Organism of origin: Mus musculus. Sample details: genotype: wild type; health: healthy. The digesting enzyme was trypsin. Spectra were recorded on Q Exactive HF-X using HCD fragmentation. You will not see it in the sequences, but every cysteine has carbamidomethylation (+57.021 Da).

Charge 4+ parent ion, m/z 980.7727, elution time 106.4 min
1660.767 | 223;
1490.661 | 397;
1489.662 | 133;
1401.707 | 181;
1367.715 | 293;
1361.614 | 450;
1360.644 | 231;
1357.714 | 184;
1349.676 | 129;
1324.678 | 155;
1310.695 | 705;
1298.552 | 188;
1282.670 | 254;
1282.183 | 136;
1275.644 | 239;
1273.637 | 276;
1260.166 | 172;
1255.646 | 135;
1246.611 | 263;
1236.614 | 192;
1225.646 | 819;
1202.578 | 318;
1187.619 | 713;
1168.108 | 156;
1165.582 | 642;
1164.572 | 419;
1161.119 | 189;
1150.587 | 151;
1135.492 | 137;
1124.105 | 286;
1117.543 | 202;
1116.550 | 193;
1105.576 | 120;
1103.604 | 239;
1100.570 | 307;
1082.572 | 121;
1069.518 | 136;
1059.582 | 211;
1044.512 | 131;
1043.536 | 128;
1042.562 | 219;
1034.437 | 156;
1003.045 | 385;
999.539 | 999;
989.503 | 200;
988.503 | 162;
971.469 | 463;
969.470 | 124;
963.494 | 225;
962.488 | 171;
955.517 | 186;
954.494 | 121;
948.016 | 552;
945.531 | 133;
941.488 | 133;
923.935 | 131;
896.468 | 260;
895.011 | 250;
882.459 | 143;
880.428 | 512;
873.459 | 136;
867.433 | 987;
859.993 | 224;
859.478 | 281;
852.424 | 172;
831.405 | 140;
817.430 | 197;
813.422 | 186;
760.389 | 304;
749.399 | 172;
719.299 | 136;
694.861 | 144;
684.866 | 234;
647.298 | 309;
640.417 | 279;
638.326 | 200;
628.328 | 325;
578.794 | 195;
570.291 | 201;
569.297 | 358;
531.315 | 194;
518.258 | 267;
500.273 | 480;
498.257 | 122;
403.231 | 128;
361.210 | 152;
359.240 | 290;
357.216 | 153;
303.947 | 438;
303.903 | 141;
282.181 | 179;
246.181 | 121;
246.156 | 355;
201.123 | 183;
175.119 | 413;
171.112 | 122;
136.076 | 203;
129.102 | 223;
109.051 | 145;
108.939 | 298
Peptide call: AGPHKEIYPYVIQELRPTLN[Deamidated]ELGISTPEELGLDKV [probable, 95%]
Elemental formula: C178H283N43O56; Theoretical neutral mass: 3919.0619 Da; Explained intensity: 29%; Bonds covered: 16 of 34; From protein: Cytochrome c oxidase subunit 5A, mitochondrial (Cox5a, P12787); Species: Mus musculus; Neutral mass: 3919.062 Da; Residues the ladder does not order: A1-Y8, P9-Y10, Q13-E14, L15-R16, P17-L19, S25-T26, P27-L30, G31-L32, K34-V35
Peak annotations:
ion	m/z
y(2)	246.181
y(3)	361.210
y(5)	531.315
y(9)	999.539
y(9)^2	500.273
y(11)	1187.619
y(13)	1357.714
b(8)	896.468
b(10)^2	578.794
b(11)	1255.646
b(11)^2	628.328
b(12)^2	684.866
b(14)^2	813.422
b(16)^2	948.016
b(19)^2	1103.604
b(20)^2	1161.119
b(21)^2	1225.646
b(21)^3	817.430
b(22)^2	1282.183
b(23)^2	1310.695
y(10)-18	1082.572
internal LDK	357.216
immonium Y	136.076